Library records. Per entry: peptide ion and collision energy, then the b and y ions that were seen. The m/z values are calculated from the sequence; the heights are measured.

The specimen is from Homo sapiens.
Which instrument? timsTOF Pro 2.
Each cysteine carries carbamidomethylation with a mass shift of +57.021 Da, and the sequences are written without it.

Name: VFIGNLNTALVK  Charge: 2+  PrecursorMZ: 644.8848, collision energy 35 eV
246.181 19 y(2)
247.144 19 b(2)
359.265 4 y(3)
360.228 9 b(3)
417.250 7 b(4)
430.302 8 y(4)
531.293 9 b(5)
531.350 10 y(5)
644.377 8 b(6)
645.393 27 y(6)
758.420 6 b(7)
758.477 12 y(7)
859.467 4 b(8)
872.520 19 y(8)
929.541 100 y(9)
930.504 6 b(9)
1042.625 31 y(10)
1043.588 5 b(10)
1142.657 3 b(11)
1189.694 7 y(11)

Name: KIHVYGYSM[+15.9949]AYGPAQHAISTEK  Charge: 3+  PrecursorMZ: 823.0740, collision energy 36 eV
478.314 91 b(4)
641.377 48 b(5)
665.318 83 b(11)++
693.829 100 b(12)++
785.415 33 y(7)
913.923 63 y(17)++
1002.493 74 b(18)++
1138.585 34 y(11)

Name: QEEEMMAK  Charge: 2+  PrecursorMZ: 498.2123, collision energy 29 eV
349.190 43 y(3)
480.231 100 y(4)
609.273 56 y(5)
738.316 37 y(6)
867.359 38 y(7)

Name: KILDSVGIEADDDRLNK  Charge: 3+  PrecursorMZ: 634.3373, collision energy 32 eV
355.270 35 b(3)
438.215 34 y(7)++
473.733 64 y(8)++
538.254 41 y(9)++
557.329 21 b(5)
623.307 30 y(11)++
645.368 37 y(5)
656.398 29 b(6)
672.841 42 y(12)++
713.419 36 b(7)
716.357 52 y(13)++
760.395 32 y(6)
773.871 42 y(14)++
820.928 33 b(15)++
826.503 30 b(8)
830.413 100 y(15)++
875.422 92 y(7)
886.955 24 y(16)++
946.459 78 y(8)
955.546 31 b(9)
1075.501 41 y(9)
1245.607 27 y(11)
1371.664 25 b(13)

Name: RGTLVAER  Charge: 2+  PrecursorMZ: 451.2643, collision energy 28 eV
375.199 36 y(3)
428.262 16 b(4)
527.330 48 b(5)
587.351 70 y(5)
598.367 100 b(6)
688.399 61 y(6)
727.410 59 b(7)
745.420 76 y(7)

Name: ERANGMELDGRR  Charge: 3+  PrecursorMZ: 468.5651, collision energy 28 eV
194.624 100 y(3)++
308.680 63 y(5)++
388.242 56 y(3)
528.253 58 b(5)
659.293 55 b(6)
788.336 35 b(7)
1016.447 43 b(9)
1073.468 58 b(10)

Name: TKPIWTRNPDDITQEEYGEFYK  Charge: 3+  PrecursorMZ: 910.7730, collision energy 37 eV
230.150 41 b(2)
440.287 91 b(4)
662.836 79 b(11)++
719.378 62 b(12)++
806.372 30 y(6)
833.931 43 b(14)++
935.415 59 y(7)
997.558 64 b(8)
1002.453 52 y(16)++
1044.505 47 b(17)++
1052.977 100 y(17)++
1137.537 59 b(19)++
1251.085 66 y(20)++

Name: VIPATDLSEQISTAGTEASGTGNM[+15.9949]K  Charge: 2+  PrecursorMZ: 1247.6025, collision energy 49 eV
465.213 75 y(4)
566.260 84 y(5)
597.324 100 b(6)
623.282 74 y(6)
710.314 75 y(7)
781.351 59 y(8)
910.393 64 y(9)
1054.542 66 b(10)
1068.463 67 y(11)
1139.500 60 y(12)
1167.626 60 b(11)
1254.658 43 b(12)
1327.579 56 y(14)
1426.742 66 b(14)
1568.722 37 y(16)

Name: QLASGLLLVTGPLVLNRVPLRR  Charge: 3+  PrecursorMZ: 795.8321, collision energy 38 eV
313.187 87 b(3)
570.325 68 b(6)
666.933 42 y(11)++
683.409 32 b(7)
745.968 52 y(13)++
795.502 46 y(14)++
796.493 92 b(8)
852.044 100 y(15)++
908.586 62 y(16)++
996.609 46 b(10)
1037.155 99 y(19)++
1072.673 85 y(20)++